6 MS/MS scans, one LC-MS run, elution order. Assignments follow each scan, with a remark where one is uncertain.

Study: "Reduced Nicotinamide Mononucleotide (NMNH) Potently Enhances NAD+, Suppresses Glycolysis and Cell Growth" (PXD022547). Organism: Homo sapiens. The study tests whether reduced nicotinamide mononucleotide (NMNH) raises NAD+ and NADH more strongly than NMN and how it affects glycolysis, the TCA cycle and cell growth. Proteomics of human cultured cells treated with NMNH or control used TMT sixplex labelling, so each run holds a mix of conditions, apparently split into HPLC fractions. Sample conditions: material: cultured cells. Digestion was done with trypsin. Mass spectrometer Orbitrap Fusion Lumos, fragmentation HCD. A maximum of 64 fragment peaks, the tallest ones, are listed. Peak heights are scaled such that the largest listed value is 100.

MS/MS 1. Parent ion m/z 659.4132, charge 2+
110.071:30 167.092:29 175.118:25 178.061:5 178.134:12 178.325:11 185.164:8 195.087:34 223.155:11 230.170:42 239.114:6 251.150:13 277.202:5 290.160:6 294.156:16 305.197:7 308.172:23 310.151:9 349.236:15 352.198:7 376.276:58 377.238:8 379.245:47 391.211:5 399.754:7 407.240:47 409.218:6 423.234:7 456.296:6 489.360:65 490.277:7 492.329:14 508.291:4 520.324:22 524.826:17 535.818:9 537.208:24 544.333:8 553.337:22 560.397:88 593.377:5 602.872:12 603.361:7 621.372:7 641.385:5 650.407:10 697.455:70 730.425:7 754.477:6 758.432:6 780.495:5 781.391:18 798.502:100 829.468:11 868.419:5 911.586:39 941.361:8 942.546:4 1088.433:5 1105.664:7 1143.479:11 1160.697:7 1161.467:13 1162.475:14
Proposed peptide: IVGHLTHALK[+229.1629]
Chance of being right: 99%
Share of listed intensity explained: 79%
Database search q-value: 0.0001
Measured neutral mass: 1316.812 Da
Order not fixed by the main ion series: none
What each peak is: 798.502 is y5, 560.397 is y3, 697.455 is y4, 489.360 is y2, 376.276 is y1, 407.240 is b4, 379.245 is a4, 230.170 is cleaved tag, 911.586 is y6, 195.087 is GH internal, 110.071 is imm H, 167.092 is GH-CO internal, 308.172 is GHL internal, 553.337 is y8(2+), 520.324 is b5, 524.826 is y7(2+), 294.156 is VGH internal, 492.329 is a5, 251.150 is HL internal, 602.872 is y9(2+), 829.468 is b8, 223.155 is HL-CO internal, 650.407 is prec-H2O(2+), 310.151 is THA internal, 185.164 is a2, 544.333 is y8-H2O(2+), 399.754 is y5(2+), 621.372 is b6, 1105.664 is y8, 603.361 is b6-H2O, 352.198 is HLT internal, 423.234 is LTHA internal, 456.296 is y6(2+), 239.114 is TH internal, 758.432 is b7, 409.218 is GHLT internal, 780.495 is y5-H2O, 593.377 is a6, 942.546 is b9

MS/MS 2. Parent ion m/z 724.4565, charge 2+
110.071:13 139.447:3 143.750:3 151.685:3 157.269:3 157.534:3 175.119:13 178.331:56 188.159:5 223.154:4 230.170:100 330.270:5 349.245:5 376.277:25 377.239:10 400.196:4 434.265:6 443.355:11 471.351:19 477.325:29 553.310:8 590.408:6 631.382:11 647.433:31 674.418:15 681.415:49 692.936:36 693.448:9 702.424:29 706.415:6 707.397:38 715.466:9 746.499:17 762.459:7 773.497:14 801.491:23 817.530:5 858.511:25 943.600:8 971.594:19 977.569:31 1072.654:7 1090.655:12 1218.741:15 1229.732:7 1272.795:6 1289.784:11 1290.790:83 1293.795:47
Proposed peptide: K[+229.1629]IC[+57.0215]AVGITK[+229.1629]
Chance of being right: 80%
Other contenders: [+229.1629]-KIC[+57.0215]AVGITK[+229.1629] [20%]
Measured neutral mass: 1446.898 Da
What each peak is for the leading candidate: 230.170 is cleaved tag, 977.569 is y7, 647.433 is y4, 477.325 is y2, 702.424 is b4, 376.277 is y1, 858.511 is b6, 801.491 is b5, 471.351 is b2, 971.594 is b7, 746.499 is y5, 773.497 is a5, 1090.655 is y8, 443.355 is a2, 631.382 is b3, 943.600 is a7, 590.408 is y3, 330.270 is a1, 817.530 is y6

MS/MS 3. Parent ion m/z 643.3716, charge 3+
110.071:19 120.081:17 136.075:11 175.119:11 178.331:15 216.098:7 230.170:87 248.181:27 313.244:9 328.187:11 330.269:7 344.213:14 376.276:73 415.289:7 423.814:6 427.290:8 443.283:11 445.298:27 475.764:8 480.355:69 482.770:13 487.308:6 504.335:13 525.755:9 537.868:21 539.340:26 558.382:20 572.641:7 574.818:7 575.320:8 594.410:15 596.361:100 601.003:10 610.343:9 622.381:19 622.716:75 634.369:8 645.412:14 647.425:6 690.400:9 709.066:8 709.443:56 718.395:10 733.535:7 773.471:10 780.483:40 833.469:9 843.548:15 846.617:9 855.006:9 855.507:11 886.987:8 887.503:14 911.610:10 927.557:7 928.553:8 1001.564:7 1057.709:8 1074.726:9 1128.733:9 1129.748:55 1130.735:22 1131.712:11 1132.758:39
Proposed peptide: SK[+229.1629]LSQNNFALGYK[+229.1629]
Chance of being right: 99%
Share of listed intensity explained: 43%
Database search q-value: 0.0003
Measured neutral mass: 1927.093 Da
Order not fixed by the main ion series: S1-K2
What each peak is: 596.361 is y3, 230.170 is cleaved tag, 376.276 is y1, 709.443 is y4, 780.483 is y5, 445.298 is b2, 539.340 is y2, 558.382 is b3, 120.081 is imm F, 645.412 is b4, 136.075 is imm Y, 773.471 is b5, 610.343 is b9(2+), 575.320 is b8(2+) iso1, 427.290 is b2-H2O, 1001.564 is b7, 574.818 is b8(2+), 927.557 is y6

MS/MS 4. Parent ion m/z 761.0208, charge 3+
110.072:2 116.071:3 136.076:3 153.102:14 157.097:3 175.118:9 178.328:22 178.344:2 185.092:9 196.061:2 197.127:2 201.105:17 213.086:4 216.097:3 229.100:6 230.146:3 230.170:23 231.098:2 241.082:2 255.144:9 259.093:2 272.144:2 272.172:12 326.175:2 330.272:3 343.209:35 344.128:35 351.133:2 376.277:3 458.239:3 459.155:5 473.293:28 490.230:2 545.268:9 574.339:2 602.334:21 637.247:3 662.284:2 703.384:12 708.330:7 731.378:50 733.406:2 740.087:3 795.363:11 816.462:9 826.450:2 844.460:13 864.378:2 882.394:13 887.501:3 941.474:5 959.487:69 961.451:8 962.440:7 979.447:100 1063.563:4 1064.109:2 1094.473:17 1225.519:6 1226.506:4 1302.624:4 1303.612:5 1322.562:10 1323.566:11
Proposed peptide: K[+229.1629]DEELDPMDPSSYSDAPR
Chance of being right: 99%
Share of listed intensity explained: 85%
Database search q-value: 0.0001
Measured neutral mass: 2280.041 Da
Order not fixed by the main ion series: K1-D2
What each peak is: 979.447 is y9, 959.487 is b6, 731.378 is b4, 344.128 is DPM internal, 343.209 is y3, 473.293 is b2, 230.170 is cleaved tag, 602.334 is b3, 1094.473 is y10, 201.105 is PM-CO internal, 882.394 is y8, 844.460 is b5, 272.172 is y2, 703.384 is a4, 1323.566 is y12 iso1, 795.363 is y7, 1322.562 is y12, 545.268 is y5, 255.144 is y2-NH3, 816.462 is a5, 175.118 is y1, 185.092 is PS internal, 708.330 is y6, 229.100 is PM internal, 1225.519 is y11, 941.474 is b6-H2O, 459.155 is DPMD internal, 213.086 is DP internal, 458.239 is y4, 637.247 is PSSYSD internal, 157.097 is PS-CO internal, 136.076 is imm Y, 330.272 is a1, 826.450 is b5-H2O, 574.339 is a3, 259.093 is EE internal, 241.082 is EE-H2O internal, 490.230 is y9(2+), 231.098 is EE-CO internal, 864.378 is y8-H2O

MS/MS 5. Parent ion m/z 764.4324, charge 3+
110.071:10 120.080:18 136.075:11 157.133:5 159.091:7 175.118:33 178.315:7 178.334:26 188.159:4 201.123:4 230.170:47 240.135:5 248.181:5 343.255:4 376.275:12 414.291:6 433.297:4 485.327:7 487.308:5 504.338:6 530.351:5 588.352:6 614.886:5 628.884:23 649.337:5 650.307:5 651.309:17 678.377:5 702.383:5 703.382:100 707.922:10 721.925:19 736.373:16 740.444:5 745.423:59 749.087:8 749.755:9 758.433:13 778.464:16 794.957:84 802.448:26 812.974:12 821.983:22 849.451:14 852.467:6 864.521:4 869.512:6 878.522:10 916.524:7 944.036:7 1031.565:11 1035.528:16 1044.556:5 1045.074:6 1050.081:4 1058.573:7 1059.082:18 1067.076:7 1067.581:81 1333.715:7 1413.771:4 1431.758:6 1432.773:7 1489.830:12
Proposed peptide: [+229.1629]-K[+72.0211]GTDVPK[+229.1629]WISIMTER
Chance of being right: 75%
Other contenders: other [25%]
Measured neutral mass: 2290.275 Da
What each peak is: 703.382 is b4, 794.957 is y11(2+), 745.423 is y10(2+), 230.170 is cleaved tag, 175.118 is y1, 802.448 is b5, 628.884 is b7(2+), 821.983 is b10(2+), 721.925 is b8(2+), 1059.082 is b14(2+), 778.464 is b9(2+), 736.373 is y6, 1035.528 is y8, 849.451 is y7, 758.433 is prec-H2O(3+), 1489.830 is y10, 812.974 is b10-H2O(2+), 878.522 is b11(2+), 944.036 is b12(2+), 159.091 is imm W, 852.467 is y12(2+), 869.512 is b11-H2O(2+), 588.352 is b3, 649.337 is y5, 487.308 is b2, 1050.081 is b14-H2O(2+), 201.123 is IS internal

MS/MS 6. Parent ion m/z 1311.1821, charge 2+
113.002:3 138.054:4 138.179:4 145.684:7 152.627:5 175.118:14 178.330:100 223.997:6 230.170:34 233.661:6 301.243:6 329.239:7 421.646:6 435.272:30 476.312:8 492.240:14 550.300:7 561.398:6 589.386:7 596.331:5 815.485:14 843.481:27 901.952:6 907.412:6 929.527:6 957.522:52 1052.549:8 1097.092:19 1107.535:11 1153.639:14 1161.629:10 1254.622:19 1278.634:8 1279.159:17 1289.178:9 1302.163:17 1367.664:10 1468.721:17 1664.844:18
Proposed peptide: [+229.1629]-QVEGK[+72.0211]NPVTIFSLATNEMWR
Chance of being right: 40%
Other contenders: other [60%]
Measured neutral mass: 2620.350 Da
What each peak is: 957.522 is b6, 230.170 is cleaved tag, 843.481 is b5, 1664.844 is y14, 1468.721 is y12, 1302.163 is prec-H2O(2+), 815.485 is a5, 492.240 is y3, 1153.639 is b8, 175.118 is y1, 1107.535 is y9, 1367.664 is y11, 929.527 is a6, 907.412 is y7